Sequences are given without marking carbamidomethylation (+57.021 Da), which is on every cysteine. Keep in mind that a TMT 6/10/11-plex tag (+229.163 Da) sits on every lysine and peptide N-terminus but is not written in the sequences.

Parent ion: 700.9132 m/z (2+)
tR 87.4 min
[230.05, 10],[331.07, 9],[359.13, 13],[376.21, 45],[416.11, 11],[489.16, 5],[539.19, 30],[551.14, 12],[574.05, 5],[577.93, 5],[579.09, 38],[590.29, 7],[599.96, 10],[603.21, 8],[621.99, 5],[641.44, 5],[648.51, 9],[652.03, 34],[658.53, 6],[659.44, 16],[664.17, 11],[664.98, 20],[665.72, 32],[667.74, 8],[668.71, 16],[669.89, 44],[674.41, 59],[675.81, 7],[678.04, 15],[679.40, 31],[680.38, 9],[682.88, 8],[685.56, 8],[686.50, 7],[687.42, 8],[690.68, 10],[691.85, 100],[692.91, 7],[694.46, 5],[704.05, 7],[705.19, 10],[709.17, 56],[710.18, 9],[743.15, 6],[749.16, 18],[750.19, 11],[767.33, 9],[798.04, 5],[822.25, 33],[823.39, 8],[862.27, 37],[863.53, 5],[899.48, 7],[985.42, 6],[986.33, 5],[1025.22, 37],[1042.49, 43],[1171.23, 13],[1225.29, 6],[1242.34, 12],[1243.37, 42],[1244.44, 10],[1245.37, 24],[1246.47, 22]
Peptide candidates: {"EGYLGLYK": "very strong, 99%"}
Mods: only the fixed ones | Elemental formula: C61[13C]8H107N11[15N]2O17 | Theoretical neutral mass: 1399.8117 Da | Precursor error: +0.1 ppm | Matched intensity: 50% | Bonds covered: 7 of 7 | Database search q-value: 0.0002 | From protein: Solute carrier family 25 member 16 (Slc25a16, Q8C0K5) | Residues: 87-94 | Organism: Mus musculus
Peak assignments:
mz,ion
331.07,a1
359.13,b1 or y1-NH3
376.21,y1
416.11,b2
539.19,y2
551.14,a3
579.09,b3
652.03,y3
664.17,a4
691.85,precursor-H2O 2+
709.17,y4
710.18,y4 13C
749.16,b5
750.19,b5 13C
822.25,y5
823.39,y5 13C
862.27,b6
985.42,y6
1025.22,b7
1042.49,y7

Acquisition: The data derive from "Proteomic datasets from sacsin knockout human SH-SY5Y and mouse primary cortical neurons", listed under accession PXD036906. The sample was obtained from Mus musculus. Protein cleavage by trypsin. Which fragmentation method? CID. Fragment m/z values are accurate only to about 0.5.